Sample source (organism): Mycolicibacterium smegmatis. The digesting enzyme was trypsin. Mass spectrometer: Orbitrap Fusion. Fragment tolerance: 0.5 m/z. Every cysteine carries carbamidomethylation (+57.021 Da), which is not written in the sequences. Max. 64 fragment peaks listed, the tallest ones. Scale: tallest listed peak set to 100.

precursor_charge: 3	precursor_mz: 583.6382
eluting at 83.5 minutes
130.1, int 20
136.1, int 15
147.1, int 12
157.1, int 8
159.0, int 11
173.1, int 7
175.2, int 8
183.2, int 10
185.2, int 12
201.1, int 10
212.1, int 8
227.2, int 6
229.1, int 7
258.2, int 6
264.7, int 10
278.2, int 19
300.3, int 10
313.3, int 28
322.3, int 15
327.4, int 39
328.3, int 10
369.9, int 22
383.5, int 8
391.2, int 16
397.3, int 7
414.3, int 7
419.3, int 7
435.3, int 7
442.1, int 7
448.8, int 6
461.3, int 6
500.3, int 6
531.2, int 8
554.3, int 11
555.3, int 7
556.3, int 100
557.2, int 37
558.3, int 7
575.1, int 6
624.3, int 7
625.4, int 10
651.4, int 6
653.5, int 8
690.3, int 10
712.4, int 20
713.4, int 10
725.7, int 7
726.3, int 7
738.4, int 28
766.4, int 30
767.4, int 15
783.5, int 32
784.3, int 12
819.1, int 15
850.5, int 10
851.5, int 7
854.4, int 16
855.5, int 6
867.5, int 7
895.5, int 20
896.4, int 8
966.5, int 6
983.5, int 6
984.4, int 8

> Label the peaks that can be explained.
* 130.1 = y1-NH3
* 136.1 = immonium Y
* 147.1 = y1
* 278.2 = y2
* 313.3 = y5++
* 327.4 = b7++
* 391.2 = y3
* 442.1 = b4
* 554.3 = y4
* 556.3 = b6
* 557.2 = b6 isotope
* 625.4 = y5
* 653.5 = b7
* 712.4 = y6
* 713.4 = y6 isotope
* 766.4 = b8
* 767.4 = b8 isotope
* 783.5 = y7
* 784.3 = y7 isotope
* 854.4 = y8
* 855.5 = y8 isotope
* 895.5 = b9
* 896.4 = b9 isotope
* 966.5 = b10
* 983.5 = y9

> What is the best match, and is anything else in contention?
DRGIGGPIEAASAYLMK [99%]

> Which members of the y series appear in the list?
y1, y2, y3, y4, y5, y6, y7, y8 and y9.